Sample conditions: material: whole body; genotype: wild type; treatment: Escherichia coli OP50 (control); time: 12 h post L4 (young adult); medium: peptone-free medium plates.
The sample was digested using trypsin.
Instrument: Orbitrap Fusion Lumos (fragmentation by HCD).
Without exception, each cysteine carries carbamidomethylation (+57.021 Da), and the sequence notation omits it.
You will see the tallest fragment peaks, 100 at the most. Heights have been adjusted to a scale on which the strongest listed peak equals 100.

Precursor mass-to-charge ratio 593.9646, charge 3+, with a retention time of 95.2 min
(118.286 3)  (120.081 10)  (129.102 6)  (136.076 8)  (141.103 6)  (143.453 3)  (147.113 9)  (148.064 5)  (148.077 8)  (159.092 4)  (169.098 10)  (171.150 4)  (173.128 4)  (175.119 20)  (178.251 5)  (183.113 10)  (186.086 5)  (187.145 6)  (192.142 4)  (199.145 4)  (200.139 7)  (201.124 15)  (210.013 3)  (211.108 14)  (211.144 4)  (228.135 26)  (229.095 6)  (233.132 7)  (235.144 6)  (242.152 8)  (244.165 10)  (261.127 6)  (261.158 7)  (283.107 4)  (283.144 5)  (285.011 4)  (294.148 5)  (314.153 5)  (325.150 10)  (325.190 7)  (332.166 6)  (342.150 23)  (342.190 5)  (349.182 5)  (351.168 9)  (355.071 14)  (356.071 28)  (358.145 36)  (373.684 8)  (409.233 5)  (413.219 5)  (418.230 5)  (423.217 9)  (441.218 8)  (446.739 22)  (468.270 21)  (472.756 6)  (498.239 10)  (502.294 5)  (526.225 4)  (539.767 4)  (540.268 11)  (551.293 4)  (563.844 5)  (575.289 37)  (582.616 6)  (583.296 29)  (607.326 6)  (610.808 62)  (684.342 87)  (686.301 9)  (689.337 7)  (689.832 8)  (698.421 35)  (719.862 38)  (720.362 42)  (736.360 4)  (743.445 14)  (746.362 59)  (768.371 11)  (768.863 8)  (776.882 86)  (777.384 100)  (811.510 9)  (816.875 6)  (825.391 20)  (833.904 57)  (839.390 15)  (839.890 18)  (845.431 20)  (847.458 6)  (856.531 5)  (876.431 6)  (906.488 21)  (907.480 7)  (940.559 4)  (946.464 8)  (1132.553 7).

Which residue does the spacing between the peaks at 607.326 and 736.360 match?
Observed 129.034, residue mass 129.043, matched to glutamate (E).

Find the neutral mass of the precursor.
1778.872 Da = 3 × (m/z − 1.00728).

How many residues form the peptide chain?
Residue count: 16.

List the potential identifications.
LNNAFAAADREFGVER
Est. probability: 99%
Not ruled out: none found

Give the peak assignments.
y14(2+)+i 777.384, y12(2+) 684.342, y14(2+) 776.882, y11(2+) 610.808, y15(2+) 833.904, y13(2+)+i 720.362, y13(2+) 719.862, y10(2+) 575.289, b2 228.135, y7(2+) 446.739, y1 175.119, y15-NH3(2+) 825.391, b2-NH3 211.108, y14-NH3(2+) 768.371, b3-NH3 325.150, F immonium 120.081, b13(2+) 689.337, a2 200.139, y10-NH3 1132.553, y5 607.326, b4 413.219, y6 736.360, y9(2+) 539.767

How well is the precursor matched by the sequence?
Theoretical m/z 593.9639; mass error +1.1 ppm.